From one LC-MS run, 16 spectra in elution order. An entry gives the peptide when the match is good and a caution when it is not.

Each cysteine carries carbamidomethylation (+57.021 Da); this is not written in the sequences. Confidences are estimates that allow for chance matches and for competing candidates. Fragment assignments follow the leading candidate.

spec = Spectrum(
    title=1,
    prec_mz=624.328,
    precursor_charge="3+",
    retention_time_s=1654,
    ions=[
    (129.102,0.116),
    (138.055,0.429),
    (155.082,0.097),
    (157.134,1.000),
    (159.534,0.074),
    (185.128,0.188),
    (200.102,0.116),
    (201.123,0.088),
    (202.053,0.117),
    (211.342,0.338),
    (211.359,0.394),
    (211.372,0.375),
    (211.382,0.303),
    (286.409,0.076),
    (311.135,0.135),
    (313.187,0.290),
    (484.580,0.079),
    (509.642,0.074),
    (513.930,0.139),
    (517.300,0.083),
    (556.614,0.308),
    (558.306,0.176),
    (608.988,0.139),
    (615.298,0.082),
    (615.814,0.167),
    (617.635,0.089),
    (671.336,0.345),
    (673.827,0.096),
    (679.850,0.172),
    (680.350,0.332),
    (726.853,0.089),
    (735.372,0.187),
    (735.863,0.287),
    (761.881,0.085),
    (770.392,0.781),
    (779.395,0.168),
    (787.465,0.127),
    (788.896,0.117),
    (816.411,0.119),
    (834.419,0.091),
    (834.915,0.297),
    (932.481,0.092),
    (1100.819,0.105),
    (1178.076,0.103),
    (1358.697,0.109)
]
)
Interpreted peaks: nothing assigned
Assignment: unknown
Measured neutral mass: 1869.962 Da

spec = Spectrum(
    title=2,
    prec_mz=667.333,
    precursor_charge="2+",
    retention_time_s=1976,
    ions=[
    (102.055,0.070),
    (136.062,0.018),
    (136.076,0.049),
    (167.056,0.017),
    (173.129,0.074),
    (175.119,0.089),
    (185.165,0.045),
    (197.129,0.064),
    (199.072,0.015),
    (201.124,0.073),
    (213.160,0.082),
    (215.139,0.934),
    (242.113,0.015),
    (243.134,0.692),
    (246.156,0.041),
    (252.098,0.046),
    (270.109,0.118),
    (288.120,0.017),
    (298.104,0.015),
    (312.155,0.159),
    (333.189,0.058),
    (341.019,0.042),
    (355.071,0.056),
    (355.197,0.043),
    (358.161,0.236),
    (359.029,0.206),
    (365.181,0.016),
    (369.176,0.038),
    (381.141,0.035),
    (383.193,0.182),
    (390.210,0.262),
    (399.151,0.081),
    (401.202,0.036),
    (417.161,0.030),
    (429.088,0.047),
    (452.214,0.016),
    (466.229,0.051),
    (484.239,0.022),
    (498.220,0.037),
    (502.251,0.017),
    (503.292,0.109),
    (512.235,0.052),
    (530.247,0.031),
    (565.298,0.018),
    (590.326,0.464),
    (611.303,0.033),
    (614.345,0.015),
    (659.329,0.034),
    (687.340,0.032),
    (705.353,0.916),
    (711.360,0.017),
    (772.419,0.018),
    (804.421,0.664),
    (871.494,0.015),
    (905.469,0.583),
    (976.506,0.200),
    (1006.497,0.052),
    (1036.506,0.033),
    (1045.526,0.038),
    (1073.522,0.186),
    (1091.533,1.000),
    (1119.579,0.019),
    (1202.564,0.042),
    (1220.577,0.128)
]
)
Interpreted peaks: nothing assigned
Assignment: unidentified
Measured neutral mass: 1332.651 Da

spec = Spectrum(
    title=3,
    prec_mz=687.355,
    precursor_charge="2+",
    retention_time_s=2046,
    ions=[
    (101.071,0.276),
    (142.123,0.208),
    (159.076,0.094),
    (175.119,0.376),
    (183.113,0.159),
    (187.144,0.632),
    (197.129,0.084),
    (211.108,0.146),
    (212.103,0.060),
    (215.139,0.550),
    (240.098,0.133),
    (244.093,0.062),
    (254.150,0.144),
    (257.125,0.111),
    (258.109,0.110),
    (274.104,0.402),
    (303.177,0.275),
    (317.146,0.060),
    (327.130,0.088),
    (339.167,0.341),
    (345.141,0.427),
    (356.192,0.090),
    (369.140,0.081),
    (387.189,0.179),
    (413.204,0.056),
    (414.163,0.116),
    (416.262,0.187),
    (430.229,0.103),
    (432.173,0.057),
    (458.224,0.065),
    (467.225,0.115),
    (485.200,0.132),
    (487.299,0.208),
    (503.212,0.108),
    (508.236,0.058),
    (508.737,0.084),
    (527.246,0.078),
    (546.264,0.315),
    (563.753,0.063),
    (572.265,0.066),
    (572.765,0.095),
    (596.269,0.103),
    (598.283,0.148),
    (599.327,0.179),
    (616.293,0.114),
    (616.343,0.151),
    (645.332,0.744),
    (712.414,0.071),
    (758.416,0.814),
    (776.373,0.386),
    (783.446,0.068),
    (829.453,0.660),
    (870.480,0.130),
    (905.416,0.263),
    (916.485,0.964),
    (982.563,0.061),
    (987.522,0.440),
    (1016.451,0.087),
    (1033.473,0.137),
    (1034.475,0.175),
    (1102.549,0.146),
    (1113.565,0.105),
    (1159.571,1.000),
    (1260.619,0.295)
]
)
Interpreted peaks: nothing assigned
Assignment: unknown
Measured neutral mass: 1372.695 Da

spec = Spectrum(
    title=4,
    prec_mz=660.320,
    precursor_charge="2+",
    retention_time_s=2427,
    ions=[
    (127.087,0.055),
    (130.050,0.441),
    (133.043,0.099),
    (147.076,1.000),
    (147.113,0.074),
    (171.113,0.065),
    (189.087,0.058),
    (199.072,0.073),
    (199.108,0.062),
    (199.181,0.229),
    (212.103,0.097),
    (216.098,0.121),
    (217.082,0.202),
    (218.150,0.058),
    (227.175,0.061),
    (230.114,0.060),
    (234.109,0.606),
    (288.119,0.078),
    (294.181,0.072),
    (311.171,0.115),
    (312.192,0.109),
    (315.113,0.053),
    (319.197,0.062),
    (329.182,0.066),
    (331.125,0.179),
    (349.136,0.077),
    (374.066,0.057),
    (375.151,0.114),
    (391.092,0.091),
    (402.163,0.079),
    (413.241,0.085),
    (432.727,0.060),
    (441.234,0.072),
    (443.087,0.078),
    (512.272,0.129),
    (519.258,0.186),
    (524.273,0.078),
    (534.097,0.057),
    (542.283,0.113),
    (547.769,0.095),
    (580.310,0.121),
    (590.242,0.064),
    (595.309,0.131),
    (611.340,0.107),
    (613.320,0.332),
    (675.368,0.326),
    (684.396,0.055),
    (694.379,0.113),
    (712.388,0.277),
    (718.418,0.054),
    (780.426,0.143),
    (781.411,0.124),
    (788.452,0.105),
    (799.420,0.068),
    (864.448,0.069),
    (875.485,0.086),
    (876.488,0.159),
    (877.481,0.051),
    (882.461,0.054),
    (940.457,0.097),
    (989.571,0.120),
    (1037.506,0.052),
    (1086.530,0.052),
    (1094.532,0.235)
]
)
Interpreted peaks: nothing assigned
Assignment: unknown
Measured neutral mass: 1318.625 Da

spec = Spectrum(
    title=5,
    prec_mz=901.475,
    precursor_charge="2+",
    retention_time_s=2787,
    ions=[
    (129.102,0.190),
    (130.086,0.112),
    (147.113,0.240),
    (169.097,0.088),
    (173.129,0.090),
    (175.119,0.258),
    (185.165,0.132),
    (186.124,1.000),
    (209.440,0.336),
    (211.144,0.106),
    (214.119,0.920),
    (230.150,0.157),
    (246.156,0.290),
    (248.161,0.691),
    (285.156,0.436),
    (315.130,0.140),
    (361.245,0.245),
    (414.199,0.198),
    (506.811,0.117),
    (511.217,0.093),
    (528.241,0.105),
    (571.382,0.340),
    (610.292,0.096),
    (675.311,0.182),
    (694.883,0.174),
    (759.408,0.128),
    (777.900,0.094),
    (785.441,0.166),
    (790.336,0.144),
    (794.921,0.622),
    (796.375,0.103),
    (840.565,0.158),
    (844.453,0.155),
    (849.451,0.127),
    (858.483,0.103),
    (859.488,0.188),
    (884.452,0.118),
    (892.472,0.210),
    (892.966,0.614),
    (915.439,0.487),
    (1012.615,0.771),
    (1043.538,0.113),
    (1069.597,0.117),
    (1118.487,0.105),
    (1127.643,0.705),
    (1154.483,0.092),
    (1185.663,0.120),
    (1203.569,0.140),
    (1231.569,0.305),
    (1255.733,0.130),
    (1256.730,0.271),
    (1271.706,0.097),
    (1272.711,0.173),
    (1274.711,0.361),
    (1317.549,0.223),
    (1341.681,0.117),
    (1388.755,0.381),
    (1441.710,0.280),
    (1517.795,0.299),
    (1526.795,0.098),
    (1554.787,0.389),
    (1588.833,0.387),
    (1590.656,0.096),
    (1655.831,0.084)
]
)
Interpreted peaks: nothing assigned
Assignment: no peptide assigned
Measured neutral mass: 1800.935 Da

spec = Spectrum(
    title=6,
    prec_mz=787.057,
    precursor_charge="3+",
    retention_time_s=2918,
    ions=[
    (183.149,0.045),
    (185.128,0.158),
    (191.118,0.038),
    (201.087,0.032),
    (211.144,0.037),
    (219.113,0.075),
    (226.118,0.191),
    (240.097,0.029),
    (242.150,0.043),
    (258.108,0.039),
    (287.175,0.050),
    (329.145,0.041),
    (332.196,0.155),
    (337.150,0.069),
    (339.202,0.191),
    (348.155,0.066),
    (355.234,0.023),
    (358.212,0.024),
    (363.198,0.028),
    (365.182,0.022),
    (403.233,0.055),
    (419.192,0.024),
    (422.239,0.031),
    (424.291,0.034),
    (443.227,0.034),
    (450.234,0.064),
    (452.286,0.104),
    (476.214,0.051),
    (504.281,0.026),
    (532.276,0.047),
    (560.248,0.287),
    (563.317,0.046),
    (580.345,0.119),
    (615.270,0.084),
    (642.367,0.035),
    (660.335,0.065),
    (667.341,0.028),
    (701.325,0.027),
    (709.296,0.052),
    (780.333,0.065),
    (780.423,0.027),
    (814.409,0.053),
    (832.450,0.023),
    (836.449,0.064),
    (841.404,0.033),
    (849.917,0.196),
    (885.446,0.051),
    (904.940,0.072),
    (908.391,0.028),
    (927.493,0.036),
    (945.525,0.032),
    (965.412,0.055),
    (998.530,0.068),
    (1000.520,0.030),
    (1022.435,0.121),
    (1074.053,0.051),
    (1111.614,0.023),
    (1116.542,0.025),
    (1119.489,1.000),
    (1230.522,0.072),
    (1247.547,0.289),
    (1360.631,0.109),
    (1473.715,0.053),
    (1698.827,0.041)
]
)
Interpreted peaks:
m/z 1473.72: y14+
m/z 1698.83: b16+
Assignment: LEWVASISSGGSTYYPDSVKGR 45%
Measured neutral mass: 2358.149 Da

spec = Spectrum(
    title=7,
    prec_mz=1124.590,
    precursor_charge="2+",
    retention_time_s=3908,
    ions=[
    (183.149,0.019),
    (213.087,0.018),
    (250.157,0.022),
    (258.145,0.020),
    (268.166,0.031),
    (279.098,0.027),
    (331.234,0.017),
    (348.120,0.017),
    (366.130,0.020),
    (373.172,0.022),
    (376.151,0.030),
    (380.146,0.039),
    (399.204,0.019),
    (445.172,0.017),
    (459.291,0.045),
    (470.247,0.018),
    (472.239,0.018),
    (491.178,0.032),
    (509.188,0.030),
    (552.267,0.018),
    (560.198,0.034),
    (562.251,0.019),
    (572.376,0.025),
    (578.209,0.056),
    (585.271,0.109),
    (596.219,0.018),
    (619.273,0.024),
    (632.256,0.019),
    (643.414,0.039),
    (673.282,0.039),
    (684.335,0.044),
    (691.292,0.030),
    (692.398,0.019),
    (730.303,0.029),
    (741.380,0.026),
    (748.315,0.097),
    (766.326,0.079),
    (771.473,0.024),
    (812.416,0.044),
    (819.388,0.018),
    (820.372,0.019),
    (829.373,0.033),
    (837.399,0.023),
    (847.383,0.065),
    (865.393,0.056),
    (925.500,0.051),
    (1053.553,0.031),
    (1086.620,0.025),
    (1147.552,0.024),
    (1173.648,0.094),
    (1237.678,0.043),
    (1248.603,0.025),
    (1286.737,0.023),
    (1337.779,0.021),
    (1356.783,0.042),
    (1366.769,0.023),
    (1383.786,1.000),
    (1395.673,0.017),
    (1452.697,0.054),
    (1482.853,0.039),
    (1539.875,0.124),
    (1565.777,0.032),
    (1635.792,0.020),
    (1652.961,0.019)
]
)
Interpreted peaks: nothing assigned
Assignment: no peptide assigned
Measured neutral mass: 2247.165 Da

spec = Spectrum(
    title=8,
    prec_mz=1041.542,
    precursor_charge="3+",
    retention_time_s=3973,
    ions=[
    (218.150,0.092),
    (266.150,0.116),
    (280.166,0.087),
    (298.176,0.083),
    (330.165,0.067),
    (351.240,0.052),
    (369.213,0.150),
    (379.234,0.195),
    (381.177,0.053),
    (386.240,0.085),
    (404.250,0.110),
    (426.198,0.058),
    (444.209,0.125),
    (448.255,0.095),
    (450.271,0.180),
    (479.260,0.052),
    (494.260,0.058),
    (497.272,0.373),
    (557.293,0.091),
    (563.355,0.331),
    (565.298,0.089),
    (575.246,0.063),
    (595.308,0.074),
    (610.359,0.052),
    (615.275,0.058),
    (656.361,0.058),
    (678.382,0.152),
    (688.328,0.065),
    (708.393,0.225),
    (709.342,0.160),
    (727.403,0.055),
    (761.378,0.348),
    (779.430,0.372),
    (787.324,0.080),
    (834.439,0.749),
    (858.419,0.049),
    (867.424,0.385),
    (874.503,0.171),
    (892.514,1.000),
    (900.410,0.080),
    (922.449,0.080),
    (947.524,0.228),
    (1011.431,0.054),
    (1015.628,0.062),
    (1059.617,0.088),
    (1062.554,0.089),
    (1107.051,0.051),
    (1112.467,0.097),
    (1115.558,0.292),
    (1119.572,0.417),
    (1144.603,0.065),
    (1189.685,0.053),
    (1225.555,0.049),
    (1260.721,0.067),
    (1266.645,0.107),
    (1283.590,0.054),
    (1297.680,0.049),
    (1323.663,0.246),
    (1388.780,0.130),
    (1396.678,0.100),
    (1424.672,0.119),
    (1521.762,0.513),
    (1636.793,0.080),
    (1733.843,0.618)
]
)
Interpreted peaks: nothing assigned
Assignment: unassigned
Measured neutral mass: 3121.604 Da

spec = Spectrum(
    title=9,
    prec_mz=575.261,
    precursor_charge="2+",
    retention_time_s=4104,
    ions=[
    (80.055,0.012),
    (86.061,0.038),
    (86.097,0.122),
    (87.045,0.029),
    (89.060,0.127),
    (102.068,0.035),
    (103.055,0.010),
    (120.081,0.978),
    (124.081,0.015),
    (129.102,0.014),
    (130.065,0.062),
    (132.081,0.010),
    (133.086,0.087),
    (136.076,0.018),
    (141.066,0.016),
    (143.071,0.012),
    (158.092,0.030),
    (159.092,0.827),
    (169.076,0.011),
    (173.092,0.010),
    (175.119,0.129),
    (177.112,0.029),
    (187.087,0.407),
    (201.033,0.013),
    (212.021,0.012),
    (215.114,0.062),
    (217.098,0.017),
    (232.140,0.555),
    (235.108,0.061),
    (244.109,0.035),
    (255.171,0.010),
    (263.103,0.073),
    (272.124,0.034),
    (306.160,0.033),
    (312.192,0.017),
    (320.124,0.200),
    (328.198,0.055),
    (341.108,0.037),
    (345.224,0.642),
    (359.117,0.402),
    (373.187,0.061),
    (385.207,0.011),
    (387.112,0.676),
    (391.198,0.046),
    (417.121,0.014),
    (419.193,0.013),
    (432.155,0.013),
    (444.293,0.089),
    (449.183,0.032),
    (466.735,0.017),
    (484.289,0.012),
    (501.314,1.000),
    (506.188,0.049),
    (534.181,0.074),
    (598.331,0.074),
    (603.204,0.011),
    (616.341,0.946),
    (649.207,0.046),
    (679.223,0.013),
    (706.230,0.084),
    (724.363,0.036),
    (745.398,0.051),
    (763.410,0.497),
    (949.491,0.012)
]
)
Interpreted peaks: nothing assigned
Assignment: unassigned
Measured neutral mass: 1148.507 Da

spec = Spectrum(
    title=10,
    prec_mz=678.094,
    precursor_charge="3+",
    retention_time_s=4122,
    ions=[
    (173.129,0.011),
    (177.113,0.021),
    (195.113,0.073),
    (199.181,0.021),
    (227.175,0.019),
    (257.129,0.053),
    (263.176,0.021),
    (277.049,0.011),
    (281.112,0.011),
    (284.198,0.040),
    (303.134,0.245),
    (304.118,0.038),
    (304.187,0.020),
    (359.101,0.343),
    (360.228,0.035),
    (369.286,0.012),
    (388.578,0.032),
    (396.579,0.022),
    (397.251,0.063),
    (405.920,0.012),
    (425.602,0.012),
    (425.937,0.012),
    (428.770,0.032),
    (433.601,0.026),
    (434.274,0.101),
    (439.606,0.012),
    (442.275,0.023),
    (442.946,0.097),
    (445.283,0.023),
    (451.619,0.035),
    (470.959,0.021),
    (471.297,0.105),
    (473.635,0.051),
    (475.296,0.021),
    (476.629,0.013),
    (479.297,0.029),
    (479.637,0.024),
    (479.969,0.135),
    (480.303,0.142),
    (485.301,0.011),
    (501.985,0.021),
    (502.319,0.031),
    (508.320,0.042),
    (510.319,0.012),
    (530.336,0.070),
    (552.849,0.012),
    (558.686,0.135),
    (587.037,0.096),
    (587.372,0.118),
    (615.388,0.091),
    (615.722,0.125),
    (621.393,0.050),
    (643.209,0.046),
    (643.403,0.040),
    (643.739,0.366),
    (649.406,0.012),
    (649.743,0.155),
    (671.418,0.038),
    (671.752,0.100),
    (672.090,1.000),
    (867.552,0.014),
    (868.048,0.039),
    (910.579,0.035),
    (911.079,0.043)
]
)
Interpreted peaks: nothing assigned
Assignment: unassigned
Measured neutral mass: 2031.260 Da

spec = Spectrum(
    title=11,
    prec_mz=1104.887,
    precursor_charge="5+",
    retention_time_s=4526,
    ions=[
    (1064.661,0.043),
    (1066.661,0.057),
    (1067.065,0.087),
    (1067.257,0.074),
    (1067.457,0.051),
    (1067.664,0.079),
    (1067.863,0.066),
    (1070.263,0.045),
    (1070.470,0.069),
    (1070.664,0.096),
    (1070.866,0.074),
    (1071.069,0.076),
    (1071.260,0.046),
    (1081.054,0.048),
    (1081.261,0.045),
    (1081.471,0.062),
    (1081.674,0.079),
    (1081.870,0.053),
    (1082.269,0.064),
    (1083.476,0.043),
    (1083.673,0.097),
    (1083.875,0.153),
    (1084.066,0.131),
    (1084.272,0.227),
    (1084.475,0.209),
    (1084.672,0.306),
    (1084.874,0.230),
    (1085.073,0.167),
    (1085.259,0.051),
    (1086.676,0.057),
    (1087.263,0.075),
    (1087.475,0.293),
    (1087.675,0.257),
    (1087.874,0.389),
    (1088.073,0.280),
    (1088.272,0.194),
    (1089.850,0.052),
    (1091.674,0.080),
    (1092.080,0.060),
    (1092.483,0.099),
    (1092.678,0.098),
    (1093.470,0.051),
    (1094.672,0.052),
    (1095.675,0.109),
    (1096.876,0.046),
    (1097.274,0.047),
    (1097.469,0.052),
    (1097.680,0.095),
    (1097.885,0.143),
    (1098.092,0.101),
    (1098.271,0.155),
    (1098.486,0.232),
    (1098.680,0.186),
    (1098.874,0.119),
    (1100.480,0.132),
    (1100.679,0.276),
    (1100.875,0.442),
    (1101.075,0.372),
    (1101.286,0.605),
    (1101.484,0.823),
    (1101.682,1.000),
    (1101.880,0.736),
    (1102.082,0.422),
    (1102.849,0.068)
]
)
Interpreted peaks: nothing assigned
Assignment: no reliable match
Measured neutral mass: 5519.399 Da

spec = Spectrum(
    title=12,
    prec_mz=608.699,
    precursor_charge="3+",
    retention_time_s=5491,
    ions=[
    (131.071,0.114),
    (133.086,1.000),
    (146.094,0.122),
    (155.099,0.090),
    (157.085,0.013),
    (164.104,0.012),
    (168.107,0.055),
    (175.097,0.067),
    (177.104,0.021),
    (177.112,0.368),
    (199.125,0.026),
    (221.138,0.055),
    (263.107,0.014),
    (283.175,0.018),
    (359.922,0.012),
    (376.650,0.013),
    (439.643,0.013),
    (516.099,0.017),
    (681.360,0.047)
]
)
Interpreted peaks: nothing assigned
Assignment: not identified
Measured neutral mass: 1823.075 Da

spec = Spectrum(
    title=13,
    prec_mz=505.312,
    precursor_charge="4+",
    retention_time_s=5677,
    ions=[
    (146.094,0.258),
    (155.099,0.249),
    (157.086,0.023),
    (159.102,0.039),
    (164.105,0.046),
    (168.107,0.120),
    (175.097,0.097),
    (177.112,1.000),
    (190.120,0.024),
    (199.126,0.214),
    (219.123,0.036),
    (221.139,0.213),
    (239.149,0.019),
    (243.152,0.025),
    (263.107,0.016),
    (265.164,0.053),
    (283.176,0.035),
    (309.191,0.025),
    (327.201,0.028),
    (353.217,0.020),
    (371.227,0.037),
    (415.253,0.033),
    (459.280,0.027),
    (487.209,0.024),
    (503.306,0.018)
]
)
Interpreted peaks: nothing assigned
Assignment: no peptide assigned
Measured neutral mass: 2017.219 Da

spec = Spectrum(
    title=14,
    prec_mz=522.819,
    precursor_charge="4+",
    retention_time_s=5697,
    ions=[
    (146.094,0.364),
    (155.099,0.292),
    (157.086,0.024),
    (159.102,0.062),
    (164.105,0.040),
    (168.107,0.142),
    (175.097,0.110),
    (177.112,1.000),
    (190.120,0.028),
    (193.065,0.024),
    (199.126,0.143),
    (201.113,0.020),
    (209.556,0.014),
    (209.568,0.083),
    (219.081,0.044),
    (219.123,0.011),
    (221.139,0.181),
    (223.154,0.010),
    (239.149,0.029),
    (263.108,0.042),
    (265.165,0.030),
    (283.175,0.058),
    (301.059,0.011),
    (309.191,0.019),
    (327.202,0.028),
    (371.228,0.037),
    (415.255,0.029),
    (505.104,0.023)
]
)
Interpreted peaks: nothing assigned
Assignment: no reliable match
Measured neutral mass: 2087.247 Da

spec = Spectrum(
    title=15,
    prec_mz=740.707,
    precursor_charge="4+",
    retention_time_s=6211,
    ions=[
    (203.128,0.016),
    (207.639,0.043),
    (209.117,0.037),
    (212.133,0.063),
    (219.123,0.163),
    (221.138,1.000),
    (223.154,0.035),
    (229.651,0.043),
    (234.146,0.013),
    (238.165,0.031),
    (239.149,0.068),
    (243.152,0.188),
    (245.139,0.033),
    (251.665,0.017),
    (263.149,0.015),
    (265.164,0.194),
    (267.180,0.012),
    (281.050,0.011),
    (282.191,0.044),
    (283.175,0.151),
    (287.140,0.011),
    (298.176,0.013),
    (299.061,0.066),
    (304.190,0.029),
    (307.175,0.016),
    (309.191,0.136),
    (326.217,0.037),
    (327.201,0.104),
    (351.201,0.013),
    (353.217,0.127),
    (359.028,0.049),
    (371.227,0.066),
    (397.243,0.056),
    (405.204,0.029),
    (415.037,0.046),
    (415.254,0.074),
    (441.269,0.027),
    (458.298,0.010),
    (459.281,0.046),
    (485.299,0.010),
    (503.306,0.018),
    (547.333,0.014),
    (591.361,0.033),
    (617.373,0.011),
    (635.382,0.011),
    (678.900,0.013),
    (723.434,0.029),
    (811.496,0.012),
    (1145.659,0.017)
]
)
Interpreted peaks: nothing assigned
Assignment: unassigned
Measured neutral mass: 2958.799 Da

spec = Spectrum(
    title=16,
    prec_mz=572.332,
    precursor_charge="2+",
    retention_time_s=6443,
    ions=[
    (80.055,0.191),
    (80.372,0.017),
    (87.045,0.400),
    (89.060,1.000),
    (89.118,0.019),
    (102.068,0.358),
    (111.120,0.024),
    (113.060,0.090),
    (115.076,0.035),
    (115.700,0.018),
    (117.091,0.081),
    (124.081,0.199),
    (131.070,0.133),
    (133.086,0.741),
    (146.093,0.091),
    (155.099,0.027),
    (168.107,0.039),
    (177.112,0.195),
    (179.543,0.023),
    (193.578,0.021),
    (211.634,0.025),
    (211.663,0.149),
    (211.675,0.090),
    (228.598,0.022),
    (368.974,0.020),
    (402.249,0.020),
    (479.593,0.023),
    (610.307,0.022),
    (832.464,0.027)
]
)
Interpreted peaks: nothing assigned
Assignment: no confident match
Measured neutral mass: 1142.649 Da

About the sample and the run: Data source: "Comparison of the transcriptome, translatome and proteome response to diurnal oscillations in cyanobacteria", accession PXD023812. The sample was prepared from Synechocystis sp. PCC 6803 substr. GT-I. Bead-beating lysis in 8 M urea/TEAB, DTT/CAA reduction-alkylation, Lys-C then trypsin digestion, C18 Sep-Pak cleanup; nanoLC on 50 cm C18 column, 90 min gradient, Q Exactive HF data-dependent Top 8 acquisition. The sample: strain: PCC 6803 substrain GT-I; material: cells; medium: BG-11; setting: turbidostat photobioreactor, artificial day-night light regime, 7% CO2. The proteins had been digested by trypsin. MS/MS on Q Exactive HF, fragmentation by HCD.